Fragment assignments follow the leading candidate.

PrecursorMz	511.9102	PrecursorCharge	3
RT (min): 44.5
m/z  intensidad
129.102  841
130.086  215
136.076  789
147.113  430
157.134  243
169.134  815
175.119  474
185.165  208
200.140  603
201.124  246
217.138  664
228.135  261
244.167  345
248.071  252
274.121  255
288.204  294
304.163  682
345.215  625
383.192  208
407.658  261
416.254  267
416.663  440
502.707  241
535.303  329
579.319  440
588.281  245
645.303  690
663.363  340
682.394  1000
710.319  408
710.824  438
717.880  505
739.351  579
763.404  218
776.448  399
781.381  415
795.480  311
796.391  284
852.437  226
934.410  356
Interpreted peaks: 175.119 is y1, 304.163 is y2, 710.319 is y6, 934.410 is y8, 588.281 is y10++, 645.303 is y11++, 710.824 is y12++, 217.138 is a2
Leading candidate: LMNLQSHFGSDER (confidence 99%)
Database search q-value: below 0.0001

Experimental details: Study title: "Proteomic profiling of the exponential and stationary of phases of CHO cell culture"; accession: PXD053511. The biological source of the sample is Cricetulus griseus. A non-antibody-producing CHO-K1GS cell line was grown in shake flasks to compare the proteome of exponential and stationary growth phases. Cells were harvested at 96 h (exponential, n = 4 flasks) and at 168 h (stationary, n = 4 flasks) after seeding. Sample details: strain: CHO-K1GS (non-antibody producing); material: cell pellet; medium: CD FortiCHO with 4 mM L-glutamine; treatment: cycloheximide before harvest; dose: 100 µg/ml for 5 min; time: 96 h (exponential phase). The protein sample was treated with trypsin for digestion. The measurements used Orbitrap Eclipse as the mass spectrometer and HCD for fragmentation.